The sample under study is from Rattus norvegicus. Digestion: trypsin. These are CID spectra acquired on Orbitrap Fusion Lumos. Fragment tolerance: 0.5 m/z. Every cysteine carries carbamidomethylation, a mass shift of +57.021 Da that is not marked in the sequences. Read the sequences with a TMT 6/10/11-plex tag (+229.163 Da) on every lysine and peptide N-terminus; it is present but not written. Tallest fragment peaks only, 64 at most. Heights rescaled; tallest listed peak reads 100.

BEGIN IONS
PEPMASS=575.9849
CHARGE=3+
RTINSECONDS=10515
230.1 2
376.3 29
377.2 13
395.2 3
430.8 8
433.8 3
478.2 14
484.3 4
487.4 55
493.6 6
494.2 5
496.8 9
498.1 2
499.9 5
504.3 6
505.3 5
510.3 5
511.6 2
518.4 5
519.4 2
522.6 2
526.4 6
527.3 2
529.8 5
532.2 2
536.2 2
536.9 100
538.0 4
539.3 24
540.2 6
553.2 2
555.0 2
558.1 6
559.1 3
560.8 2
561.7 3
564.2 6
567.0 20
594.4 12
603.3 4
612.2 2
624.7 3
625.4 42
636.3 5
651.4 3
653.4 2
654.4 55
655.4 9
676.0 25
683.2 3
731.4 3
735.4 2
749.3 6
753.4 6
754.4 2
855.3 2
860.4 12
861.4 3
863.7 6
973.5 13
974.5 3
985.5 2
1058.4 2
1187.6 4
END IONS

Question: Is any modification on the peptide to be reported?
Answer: No, none to report.

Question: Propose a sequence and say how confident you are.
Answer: FQPEELVDYK
Reliability: 0.99

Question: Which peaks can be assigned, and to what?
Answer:
376.3 y1
539.3 y2
654.4 y3
753.4 y4
433.8 y5++
731.4 b4
860.4 b5
430.8 b5++
973.5 b6
487.4 b6++
536.9 b7++
1187.6 b8
594.4 b8++
676.0 b9++
636.3 y3-H2O
478.2 b6-H2O++
540.2 y2 isotope
655.4 y3 isotope
754.4 y4 isotope
861.4 b5 isotope
974.5 b6 isotope

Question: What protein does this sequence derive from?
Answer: Nucleoside diphosphate kinase A (Nme1, Q05982), residues 134 to 143.

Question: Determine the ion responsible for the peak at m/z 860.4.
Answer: The identity of the m/z 860.4 peak is b5: the first 5 residues (FQPEE), charge 1+.